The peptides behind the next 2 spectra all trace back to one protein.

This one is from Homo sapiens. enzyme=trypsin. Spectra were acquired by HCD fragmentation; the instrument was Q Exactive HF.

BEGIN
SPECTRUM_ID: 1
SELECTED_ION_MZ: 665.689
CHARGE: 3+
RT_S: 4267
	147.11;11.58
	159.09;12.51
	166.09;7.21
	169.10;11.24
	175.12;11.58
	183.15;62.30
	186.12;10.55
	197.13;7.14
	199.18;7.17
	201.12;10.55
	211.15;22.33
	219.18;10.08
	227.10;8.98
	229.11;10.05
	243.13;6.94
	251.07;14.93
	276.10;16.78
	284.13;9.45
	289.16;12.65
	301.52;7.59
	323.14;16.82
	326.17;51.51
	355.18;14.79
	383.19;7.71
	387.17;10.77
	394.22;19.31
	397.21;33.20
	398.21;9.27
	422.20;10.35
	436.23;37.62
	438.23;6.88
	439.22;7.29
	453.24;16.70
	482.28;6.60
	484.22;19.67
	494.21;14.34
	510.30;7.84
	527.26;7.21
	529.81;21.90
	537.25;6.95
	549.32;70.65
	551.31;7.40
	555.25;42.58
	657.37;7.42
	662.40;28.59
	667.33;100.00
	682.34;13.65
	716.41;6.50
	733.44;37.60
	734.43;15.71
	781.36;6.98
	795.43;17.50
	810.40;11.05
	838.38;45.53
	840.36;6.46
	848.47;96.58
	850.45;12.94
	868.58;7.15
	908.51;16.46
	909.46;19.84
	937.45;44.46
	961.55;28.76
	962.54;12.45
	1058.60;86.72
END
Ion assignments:
- 175.12: y1 +R
- 289.16: y3 +GG
- 436.23: y4 +F
- 549.32: y5 +I
- 662.40: y6 +I
- 733.44: y7 +A
- 848.47: y8 +D
- 961.55: y9 +I
- 1058.60: y10 +P
- 529.81: y10++
- 169.10: b2 +PA
- 484.22: b4 +WE
- 555.25: b5 +A
- 781.36: b7 +PE
- 838.38: b8 +G
- 937.45: b9 +V
- 716.41: y7-NH3
- 537.25: b5-H2O
- 527.26: a5
- 183.15: PI-CO internal
- 211.15: PI internal
- 227.10: PE internal
- 284.13: PEG internal
- 326.17: PID internal
- 159.09: immonium W
Putative peptide: PAWEAPEGVPIDAIIFGGR
Conf.: very high, 99%

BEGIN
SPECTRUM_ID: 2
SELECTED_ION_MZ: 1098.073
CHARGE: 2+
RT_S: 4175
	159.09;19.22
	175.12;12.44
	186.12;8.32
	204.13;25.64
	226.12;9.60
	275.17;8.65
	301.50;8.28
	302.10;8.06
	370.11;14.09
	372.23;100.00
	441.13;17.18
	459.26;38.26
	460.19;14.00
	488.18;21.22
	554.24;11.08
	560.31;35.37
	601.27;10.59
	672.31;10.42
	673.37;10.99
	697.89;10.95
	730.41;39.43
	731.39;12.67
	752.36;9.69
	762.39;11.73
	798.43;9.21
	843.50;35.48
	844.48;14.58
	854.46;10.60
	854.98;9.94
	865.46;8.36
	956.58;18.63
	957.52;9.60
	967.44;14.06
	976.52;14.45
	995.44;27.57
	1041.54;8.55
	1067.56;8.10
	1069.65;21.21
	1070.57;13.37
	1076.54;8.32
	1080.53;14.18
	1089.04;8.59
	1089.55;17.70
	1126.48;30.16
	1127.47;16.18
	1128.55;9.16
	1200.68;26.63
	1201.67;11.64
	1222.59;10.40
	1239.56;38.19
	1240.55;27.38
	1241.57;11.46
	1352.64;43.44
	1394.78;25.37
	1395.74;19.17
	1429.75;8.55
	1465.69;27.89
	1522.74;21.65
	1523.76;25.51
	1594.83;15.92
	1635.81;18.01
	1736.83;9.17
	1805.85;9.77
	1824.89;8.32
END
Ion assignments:
- 204.13: y2 +GK
- 275.17: y3 +A
- 372.23: y4 +P
- 459.26: y5 +S
- 560.31: y6 +T
- 730.41: y8 +GI
- 843.50: y9 +L
- 956.58: y10 +I
- 1069.65: y11 +L
- 1200.68: y12 +M
- 1394.78: y13 +H[+57.0215]
- 697.89: y13++
- 1594.83: y15 +AE
- 302.10: b3 +DEG
- 488.18: b4 +W
- 601.27: b5 +L
- 995.44: b8 +AEH[+57.0215]
- 1126.48: b9 +M
- 1239.56: b10 +L
- 1352.64: b11 +I
- 1465.69: b12 +L
- 1522.74: b13 +G
- 1635.81: b14 +I
- 1736.83: b15 +T
- 186.12: y2-H2O
- 1089.04: prec-H2O++
- 1089.55: prec-NH3++
- 226.12: PAG internal
- 159.09: immonium W
Putative peptide: DEGWLAEH[+57.0215]MLILGITSPAGK
Conf.: high, 90%

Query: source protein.
Phosphoenolpyruvate carboxykinase [GTP], mitochondrial (PCK2, Q16822).

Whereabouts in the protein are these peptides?
DEGWLAEHMLILGITSPAGK (275-294), PAWEAPEGVPIDAIIFGGR (436-454).

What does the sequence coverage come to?
6% coverage, from 39 of 640 residues.